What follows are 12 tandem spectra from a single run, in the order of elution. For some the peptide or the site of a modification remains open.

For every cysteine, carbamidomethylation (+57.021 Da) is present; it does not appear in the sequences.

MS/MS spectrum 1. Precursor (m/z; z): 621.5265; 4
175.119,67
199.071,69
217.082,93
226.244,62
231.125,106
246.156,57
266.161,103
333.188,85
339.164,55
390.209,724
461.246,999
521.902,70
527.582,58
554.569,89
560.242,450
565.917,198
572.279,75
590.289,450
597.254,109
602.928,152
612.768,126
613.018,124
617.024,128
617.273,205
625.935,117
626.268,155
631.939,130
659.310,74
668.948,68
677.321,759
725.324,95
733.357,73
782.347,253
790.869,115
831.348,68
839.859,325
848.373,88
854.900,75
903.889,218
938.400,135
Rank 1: KHHTFS(ph)FRPSSGNDQSEAGSAR (0.30); alternatively KHHTFSFRPS(ph)SGNDQSEAGSAR (0.25); alternatively KHHT(ph)FSFRPSSGNDQSEAGSAR (0.25); alternatively KHHTFSFRPSS(ph)GNDQSEAGSAR (0.20)
Same sequence; the site is what is uncertain.
Peak identities, taking the likeliest candidate:
* 175.119 = y1
* 199.071 = internal-SE-H2O
* 217.082 = internal-SE
* 231.125 = y5++
* 246.156 = y2
* 266.161 = b2
* 333.188 = y3
* 339.164 = y7++
* 390.209 = y4
* 461.246 = y5
* 521.902 = b13+++
* 560.242 = b14+++
* 572.279 = y6-H2O
* 590.289 = y6
* 602.928 = b15+++
* 617.024 = prec-H2O++++
* 617.273 = prec-NH3++++
* 631.939 = b16+++
* 659.310 = y7-H2O
* 677.321 = y7
* 725.324 = b12++
* 733.357 = b13-H3PO4++
* 782.347 = b13++
* 790.869 = b14-H3PO4++
* 831.348 = b14-NH3++
* 839.859 = b14++
* 854.900 = b15-H3PO4++
* 903.889 = b15++
* 938.400 = b16-H2O++

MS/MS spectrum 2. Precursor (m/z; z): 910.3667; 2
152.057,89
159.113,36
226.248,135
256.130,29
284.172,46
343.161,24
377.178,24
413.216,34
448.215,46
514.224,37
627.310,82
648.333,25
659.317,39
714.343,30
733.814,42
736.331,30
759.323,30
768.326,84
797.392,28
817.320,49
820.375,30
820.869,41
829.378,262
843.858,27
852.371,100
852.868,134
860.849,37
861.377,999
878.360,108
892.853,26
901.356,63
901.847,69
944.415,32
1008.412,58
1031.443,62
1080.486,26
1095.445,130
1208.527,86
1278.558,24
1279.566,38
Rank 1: SVS(ph)SGNLSSM(ox)DM(ox)VEHK (0.90); alternatively SVSS(ph)GNLSSM(ox)DM(ox)VEHK (0.05)
Same sequence; the site is what is uncertain.
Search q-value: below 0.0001
Peak identities, taking the likeliest candidate:
* 159.113 = a2
* 256.130 = b3-H3PO4
* 284.172 = y2
* 343.161 = b4-H3PO4
* 413.216 = y3
* 514.224 = b6-H3PO4
* 627.310 = b7-H3PO4
* 659.317 = y5
* 714.343 = b8-H3PO4
* 733.814 = y13++
* 768.326 = y14-H3PO4++
* 817.320 = y14++
* 861.377 = prec-H3PO4++
* 878.360 = prec-CH4SO++
* 901.356 = prec-H2O++
* 901.847 = prec-NH3++
* 944.415 = y8-CH4SO
* 1008.412 = y8
* 1031.443 = y9-CH4SO
* 1095.445 = y9
* 1208.527 = y10

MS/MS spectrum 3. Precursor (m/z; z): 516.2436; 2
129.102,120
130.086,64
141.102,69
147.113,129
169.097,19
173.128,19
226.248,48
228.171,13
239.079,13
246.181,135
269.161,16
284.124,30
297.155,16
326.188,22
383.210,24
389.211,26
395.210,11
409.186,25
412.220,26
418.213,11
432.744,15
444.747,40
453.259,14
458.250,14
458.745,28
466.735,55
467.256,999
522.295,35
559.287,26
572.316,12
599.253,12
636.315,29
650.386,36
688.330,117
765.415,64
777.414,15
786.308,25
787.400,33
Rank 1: S(ph)VDKFEVK (0.99)
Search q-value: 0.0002
Peak identities:
* 129.102 = y1-H2O
* 130.086 = y1-NH3
* 147.113 = y1
* 169.097 = b2-H3PO4
* 228.171 = y2-H2O
* 239.079 = a2
* 246.181 = y2
* 284.124 = b3-H3PO4
* 383.210 = y6++
* 412.220 = b4-H3PO4
* 432.744 = y7++
* 467.256 = prec-H3PO4++
* 522.295 = y4
* 559.287 = b5-H3PO4
* 650.386 = y5
* 688.330 = b6-H3PO4
* 765.415 = y6
* 786.308 = b6
* 787.400 = b7-H3PO4

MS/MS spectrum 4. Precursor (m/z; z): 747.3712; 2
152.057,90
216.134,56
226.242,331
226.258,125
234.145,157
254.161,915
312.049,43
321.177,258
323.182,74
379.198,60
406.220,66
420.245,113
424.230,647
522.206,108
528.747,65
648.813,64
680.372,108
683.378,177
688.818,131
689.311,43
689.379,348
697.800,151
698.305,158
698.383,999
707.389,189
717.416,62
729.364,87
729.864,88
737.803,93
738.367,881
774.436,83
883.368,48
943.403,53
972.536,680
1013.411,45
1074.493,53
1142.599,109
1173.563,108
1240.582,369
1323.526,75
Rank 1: RPS(ph)TPTGPSIVSSK (0.60); alternatively RPST(ph)PTGPSIVSSK (0.35)
Same sequence; the site is what is uncertain.
Peak identities, taking the likeliest candidate:
* 216.134 = y2-H2O
* 234.145 = y2
* 254.161 = b2
* 321.177 = y3
* 323.182 = b3-H3PO4
* 420.245 = y4
* 424.230 = b4-H3PO4
* 522.206 = b4
* 528.747 = b10-H2O++
* 698.383 = prec-H3PO4++
* 717.416 = y7
* 738.367 = prec-H2O++
* 774.436 = y8
* 943.403 = b9-H2O
* 972.536 = y10
* 1074.493 = b10
* 1142.599 = y12-H3PO4
* 1173.563 = b11
* 1240.582 = y12

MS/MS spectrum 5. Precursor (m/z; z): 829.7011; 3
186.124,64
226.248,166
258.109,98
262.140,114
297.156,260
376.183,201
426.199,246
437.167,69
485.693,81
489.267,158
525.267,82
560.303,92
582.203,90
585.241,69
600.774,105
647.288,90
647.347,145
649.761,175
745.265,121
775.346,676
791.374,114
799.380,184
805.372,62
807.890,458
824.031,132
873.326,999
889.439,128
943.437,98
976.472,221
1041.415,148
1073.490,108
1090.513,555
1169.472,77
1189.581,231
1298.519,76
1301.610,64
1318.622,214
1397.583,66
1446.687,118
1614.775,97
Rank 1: S(ph)RGNSYQPAQEVNSNQSALNDK (0.75); alternatively SRGNS(ph)YQPAQEVNSNQSALNDK (0.25)
Same sequence; the site is what is uncertain.
Peak identities, taking the likeliest candidate:
* 258.109 = internal-QE
* 262.140 = y2
* 297.156 = internal-QPA
* 376.183 = y3
* 426.199 = internal-PAQE
* 437.167 = b7++
* 485.693 = b8++
* 489.267 = y4
* 525.267 = internal-PAQEV
* 560.303 = y5
* 582.203 = b5
* 585.241 = b10++
* 600.774 = b11-H3PO4++
* 647.288 = b6-H3PO4
* 649.761 = b11++
* 745.265 = b6
* 775.346 = b7-H3PO4
* 799.380 = y15-NH3++
* 807.890 = y15++
* 824.031 = prec-NH3+++
* 873.326 = b7
* 889.439 = y8
* 943.437 = b9-H3PO4
* 976.472 = y9
* 1041.415 = b9
* 1073.490 = y10-NH3
* 1090.513 = y10
* 1169.472 = b10
* 1189.581 = y11
* 1298.519 = b11
* 1318.622 = y12
* 1397.583 = b12
* 1446.687 = y13
* 1614.775 = y15

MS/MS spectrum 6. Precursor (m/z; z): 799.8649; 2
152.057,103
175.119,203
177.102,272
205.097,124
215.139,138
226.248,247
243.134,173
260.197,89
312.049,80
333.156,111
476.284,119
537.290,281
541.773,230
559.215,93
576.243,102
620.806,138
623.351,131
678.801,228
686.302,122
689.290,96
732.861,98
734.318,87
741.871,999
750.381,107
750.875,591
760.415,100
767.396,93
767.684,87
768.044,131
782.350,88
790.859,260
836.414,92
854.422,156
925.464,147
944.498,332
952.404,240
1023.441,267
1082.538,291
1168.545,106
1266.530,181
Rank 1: LEGTSS(ph)PSHFTSLR (0.60); alternatively LEGTS(ph)SPSHFTSLR (0.20); alternatively LEGT(ph)SSPSHFTSLR (0.10)
Same sequence; the site is what is uncertain.
Peak identities, taking the likeliest candidate:
* 175.119 = y1
* 215.139 = a2
* 243.134 = b2
* 476.284 = y4
* 623.351 = y5
* 678.801 = y12++
* 734.318 = y13-H2O++
* 750.875 = prec-H3PO4++
* 760.415 = y6
* 790.859 = prec-H2O++
* 944.498 = y8

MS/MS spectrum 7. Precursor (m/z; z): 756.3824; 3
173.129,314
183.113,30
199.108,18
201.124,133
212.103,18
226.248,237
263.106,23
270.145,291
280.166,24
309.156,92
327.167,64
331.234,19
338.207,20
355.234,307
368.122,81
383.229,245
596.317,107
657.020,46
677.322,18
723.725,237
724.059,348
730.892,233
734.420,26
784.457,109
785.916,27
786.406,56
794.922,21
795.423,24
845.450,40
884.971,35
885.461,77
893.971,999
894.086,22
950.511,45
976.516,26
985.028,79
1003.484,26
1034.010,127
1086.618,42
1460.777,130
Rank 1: SIS(ph)LPTQPNYSSKPVQEALK (0.90)
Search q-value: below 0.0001
Peak identities:
* 173.129 = a2
* 183.113 = b2-H2O
* 199.108 = internal-PT
* 201.124 = b2
* 212.103 = internal-PN
* 270.145 = b3-H3PO4
* 309.156 = internal-PTQ-H2O
* 327.167 = internal-PTQ
* 331.234 = y3
* 368.122 = b3
* 383.229 = b4-H3PO4
* 677.322 = internal-PNYSSK
* 723.725 = prec-H3PO4+++
* 724.059 = prec-H3PO4+++ isotope
* 730.892 = y13++
* 784.457 = y7
* 785.916 = y14-H2O++
* 786.406 = y14-NH3++
* 794.922 = y14++
* 795.423 = y14++ isotope
* 845.450 = y15++
* 884.971 = y16-H2O++
* 885.461 = y16-NH3++
* 893.971 = y16++
* 950.511 = y17++
* 985.028 = y18-H3PO4++
* 1034.010 = y18++
* 1086.618 = y10
* 1460.777 = y13

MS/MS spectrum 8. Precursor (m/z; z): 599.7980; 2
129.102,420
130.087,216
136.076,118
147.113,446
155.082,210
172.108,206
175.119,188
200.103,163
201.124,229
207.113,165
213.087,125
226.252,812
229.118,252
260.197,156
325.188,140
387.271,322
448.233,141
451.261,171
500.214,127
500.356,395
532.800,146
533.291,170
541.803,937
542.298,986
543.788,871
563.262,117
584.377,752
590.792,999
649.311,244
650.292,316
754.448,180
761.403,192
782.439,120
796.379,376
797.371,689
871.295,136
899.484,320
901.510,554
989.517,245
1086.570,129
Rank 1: QAFS(ph)TPNLLK (0.80); alternatively QAFST(ph)PNLLK (0.20)
Same sequence; the site is what is uncertain.
Peak identities, taking the likeliest candidate:
* 129.102 = y1-H2O
* 130.087 = y1-NH3
* 147.113 = y1
* 172.108 = a2
* 200.103 = b2
* 260.197 = y2
* 325.188 = internal-PNL
* 451.261 = y8-H3PO4++
* 584.377 = y5
* 590.792 = prec-H2O++
* 754.448 = y7-H3PO4
* 901.510 = y8-H3PO4
Likely co-fragmented peptide: KLDVISNEVFSNCLR/3 at m/z 598.65, with y1 175.119, y3 448.233, y5 649.311, y6 796.379, b8 899.484

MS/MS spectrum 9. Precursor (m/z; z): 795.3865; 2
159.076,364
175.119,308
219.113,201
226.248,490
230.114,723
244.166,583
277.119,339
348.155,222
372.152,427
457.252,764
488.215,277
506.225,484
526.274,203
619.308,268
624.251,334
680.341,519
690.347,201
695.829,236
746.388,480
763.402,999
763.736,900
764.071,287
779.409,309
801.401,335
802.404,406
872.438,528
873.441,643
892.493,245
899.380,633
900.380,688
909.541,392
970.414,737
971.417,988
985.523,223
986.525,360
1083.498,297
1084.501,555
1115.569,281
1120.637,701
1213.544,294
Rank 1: S(ph)NSTPNPNLDLLPK (0.50); alternatively SNST(ph)PNPNLDLLPK (0.05); alternatively something unlisted (0.45)
Same sequence; the site is what is uncertain.
Peak identities, taking the likeliest candidate:
* 244.166 = y2
* 372.152 = b4-H3PO4
* 746.388 = prec-H3PO4++
* 909.541 = y8
* 1120.637 = y10

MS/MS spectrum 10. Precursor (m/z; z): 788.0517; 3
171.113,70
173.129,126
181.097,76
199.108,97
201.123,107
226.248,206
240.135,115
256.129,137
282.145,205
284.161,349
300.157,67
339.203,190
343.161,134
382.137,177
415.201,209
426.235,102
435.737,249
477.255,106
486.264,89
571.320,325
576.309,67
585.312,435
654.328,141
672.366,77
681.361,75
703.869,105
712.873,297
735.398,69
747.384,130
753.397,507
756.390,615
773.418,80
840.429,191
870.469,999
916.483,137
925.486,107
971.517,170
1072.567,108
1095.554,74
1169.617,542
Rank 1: SLT(ph)MPAAVSPGTPTTPTTPTTPR (0.75); alternatively S(ph)LTMPAAVSPGTPTTPTTPTTPR (0.20)
Same sequence; the site is what is uncertain.
Peak identities, taking the likeliest candidate:
* 171.113 = internal-AV
* 173.129 = a2
* 181.097 = internal-TP-H2O
* 199.108 = internal-TP
* 201.123 = b2
* 240.135 = internal-PAA
* 256.129 = internal-PGT
* 282.145 = internal-TPT-H2O
* 284.161 = b3-H3PO4
* 300.157 = internal-TPT
* 339.203 = internal-PAAV
* 343.161 = internal-SPGT
* 382.137 = b3
* 415.201 = b4-H3PO4
* 426.235 = internal-PAAVS
* 435.737 = y8++
* 477.255 = y9-H2O++
* 486.264 = y9++
* 571.320 = y5
* 576.309 = y11-H2O++
* 585.312 = y11++
* 654.328 = b7-H3PO4
* 672.366 = y6
* 703.869 = y14-H2O++
* 712.873 = y14++
* 747.384 = y15-H2O++
* 753.397 = b8-H3PO4
* 756.390 = y15++
* 773.418 = y7
* 840.429 = b9-H3PO4
* 870.469 = y8
* 916.483 = y19-H2O++
* 925.486 = y19++
* 971.517 = y9
* 1072.567 = y10
* 1095.554 = b12-H3PO4
* 1169.617 = y11

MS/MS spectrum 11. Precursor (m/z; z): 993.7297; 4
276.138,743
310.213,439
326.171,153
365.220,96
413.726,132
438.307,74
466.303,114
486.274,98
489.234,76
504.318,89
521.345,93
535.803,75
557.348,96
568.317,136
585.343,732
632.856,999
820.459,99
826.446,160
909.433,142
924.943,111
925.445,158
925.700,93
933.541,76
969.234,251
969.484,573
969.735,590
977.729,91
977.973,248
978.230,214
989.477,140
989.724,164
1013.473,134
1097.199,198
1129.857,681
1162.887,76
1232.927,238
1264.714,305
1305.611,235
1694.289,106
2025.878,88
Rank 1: M(ox)KPLVPIDYSTEEQEAVAHGGS(ph)GNTPPHLALAAEFAK (0.45); alternatively M(ox)KPLVPIDYSTEEQEAVAHGGSGNT(ph)PPHLALAAEFAK (0.40)
Same sequence; the site is what is uncertain.
Peak identities, taking the likeliest candidate:
* 276.138 = b2
* 310.213 = internal-PLV
* 326.171 = internal-PID
* 365.220 = y3
* 438.307 = internal-KPLV
* 486.274 = b4
* 489.234 = internal-PIDY
* 521.345 = b5-CH4SO
* 535.803 = y10++
* 557.348 = a5
* 568.317 = b5-NH3
* 585.343 = b5
* 632.856 = y12++
* 820.459 = y8
* 909.433 = y18++
* 924.943 = y35++++
* 933.541 = y9
* 969.234 = prec-H3PO4++++
* 969.484 = prec-H3PO4++++ isotope
* 969.735 = prec-H3PO4++++ 2nd isotope
* 977.729 = prec-CH4SO++++
* 977.973 = y19++
* 989.477 = prec-NH3++++
* 989.724 = prec-NH3++++ isotope
* 1013.473 = y20++
* 1129.857 = y32+++
* 1162.887 = y33+++
* 1232.927 = y35+++
* 1264.714 = y12
* 1305.611 = b25-H3PO4++
* 1694.289 = y32++

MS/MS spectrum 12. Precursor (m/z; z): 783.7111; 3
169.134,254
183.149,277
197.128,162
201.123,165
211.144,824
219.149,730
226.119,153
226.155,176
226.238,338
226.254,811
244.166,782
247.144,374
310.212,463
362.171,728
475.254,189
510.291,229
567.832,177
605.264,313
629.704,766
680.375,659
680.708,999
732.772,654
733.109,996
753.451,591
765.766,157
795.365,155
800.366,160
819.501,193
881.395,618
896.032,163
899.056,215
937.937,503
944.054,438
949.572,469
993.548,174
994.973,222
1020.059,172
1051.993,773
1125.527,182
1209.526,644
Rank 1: VFDIIYEFIPKSEDSCVCK (0.90)
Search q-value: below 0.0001
Peak identities:
* 219.149 = a2
* 247.144 = b2
* 362.171 = b3
* 475.254 = b4
* 605.264 = y10++
* 881.395 = y14++
* 937.937 = y15++
* 1051.993 = y17++
* 1125.527 = y18++
* 1209.526 = y10

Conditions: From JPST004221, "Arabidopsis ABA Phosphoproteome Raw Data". organism=Arabidopsis thaliana. The sample: strain: Col-0; genotype: wild type; material: shoot; treatment: abscisic acid (ABA); dose: 50 µM; time: 90 min; extract: phosphopeptide enrichment (HAMMOC). The protein sample was treated with trypsin for digestion. Mass spectrometer: Q Exactive. Fragmentation method: HCD.